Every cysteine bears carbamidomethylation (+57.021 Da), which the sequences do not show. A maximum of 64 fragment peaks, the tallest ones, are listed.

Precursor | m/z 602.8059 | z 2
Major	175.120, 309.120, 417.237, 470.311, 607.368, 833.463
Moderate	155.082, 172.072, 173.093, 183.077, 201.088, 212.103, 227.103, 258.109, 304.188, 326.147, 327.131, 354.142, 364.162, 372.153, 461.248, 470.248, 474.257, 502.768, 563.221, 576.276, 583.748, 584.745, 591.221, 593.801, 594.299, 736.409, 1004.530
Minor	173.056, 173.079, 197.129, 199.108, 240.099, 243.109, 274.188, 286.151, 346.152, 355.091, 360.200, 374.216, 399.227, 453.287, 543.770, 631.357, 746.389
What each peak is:
y(1) +R: 175.120
y(2) +V: 274.188
y(4) +PV: 470.311
y(5) +H: 607.368
y(5)²⁺: 304.188
y(6) +E: 736.409
y(7) +P: 833.463
y(7)²⁺: 417.237
y(8)²⁺ +N: 474.257
y(9) +G: 1004.530
y(9)²⁺: 502.768
b(2) +EA: 201.088
b(3) +G: 258.109
b(4) +N: 372.153
y(4)-NH3: 453.287
y(6)-NH3²⁺: 360.200
b(2)-H2O: 183.077
b(3)-H2O: 240.099
b(4)-H2O: 354.142
a(2): 173.093
p-H2O²⁺: 593.801
p-NH3²⁺: 594.299
int GN: 172.072
int PV: 197.129
int PE-CO: 199.108
int NP: 212.103
int PE: 227.103
int AGN: 243.109
int PEH-H2O: 346.152
int PEH: 364.162
Peptide: EAGNPEHPVVR
Assignment confidence: firm, 99%
Close rivals: -
Mods: none
Chemical formula: C51H81N17O17
Calculated mass: 1203.5996 Da
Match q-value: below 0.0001
Precursor neutral mass: 1203.597 Da
Residues the ladder does not order: E1-A2, P8-V9

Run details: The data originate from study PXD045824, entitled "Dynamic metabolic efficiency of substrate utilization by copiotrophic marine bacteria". The study covers Alteromonas macleodii and Ruegeria pomeroyi DSS-3. The sample: strain: DSS-3; material: cells; medium: acetate. Proteins were digested with trypsin. Acquired on Orbitrap Fusion.